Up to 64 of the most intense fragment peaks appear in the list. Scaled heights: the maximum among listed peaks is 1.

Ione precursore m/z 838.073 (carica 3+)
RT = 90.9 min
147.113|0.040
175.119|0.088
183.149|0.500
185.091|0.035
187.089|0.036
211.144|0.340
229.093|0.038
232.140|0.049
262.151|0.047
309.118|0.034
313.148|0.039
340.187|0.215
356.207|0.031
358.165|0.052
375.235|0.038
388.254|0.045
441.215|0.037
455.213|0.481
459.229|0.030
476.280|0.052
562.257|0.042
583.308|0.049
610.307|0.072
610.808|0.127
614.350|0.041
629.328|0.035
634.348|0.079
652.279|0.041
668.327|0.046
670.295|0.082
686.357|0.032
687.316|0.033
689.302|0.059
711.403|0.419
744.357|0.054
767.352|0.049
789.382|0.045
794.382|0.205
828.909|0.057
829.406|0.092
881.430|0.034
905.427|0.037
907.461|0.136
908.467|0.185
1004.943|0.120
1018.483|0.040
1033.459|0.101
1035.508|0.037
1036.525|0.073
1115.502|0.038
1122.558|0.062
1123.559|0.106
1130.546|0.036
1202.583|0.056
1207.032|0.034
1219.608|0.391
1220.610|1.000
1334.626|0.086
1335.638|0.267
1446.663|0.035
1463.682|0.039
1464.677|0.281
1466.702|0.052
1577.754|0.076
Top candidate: [Carbamidomethyl]-NGPPYTPLEFEQQQDPPELQK (very weak, 35%); else something unlisted (moderate, 65%)
Annotated peaks: 147.113 y1; 229.093 b2; 309.118 b3-NH3; 356.207 y6 2+; 388.254 y3; 614.350 y5; 687.316 b6; 711.403 y6

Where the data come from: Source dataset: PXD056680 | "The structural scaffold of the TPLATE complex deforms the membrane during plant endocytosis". Source organism: Arabidopsis thaliana. Protease used: trypsin.